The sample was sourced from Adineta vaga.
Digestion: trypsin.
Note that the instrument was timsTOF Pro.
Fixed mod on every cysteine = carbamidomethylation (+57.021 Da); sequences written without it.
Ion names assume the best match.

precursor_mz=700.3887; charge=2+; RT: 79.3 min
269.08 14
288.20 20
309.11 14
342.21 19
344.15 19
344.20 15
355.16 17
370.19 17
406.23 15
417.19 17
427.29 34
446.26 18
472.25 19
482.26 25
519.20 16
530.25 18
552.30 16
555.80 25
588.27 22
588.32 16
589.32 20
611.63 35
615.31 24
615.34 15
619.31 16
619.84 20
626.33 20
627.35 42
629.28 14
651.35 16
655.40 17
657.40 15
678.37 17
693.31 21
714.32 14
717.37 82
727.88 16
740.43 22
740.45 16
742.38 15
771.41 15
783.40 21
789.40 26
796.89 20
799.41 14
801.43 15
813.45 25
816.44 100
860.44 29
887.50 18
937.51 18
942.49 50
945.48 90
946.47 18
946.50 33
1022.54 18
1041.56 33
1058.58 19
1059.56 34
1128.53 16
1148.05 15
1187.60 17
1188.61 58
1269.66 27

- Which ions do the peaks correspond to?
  [(288.20, "y2"), (588.32, "y4"), (717.37, "y5"), (816.44, "y6"), (945.48, "y7"), (1058.58, "y8"), (1187.60, "y9"), (342.21, "b3"), (799.41, "y6-NH3")]

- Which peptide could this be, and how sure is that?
  VLELEVENWIR [near certain, 99%]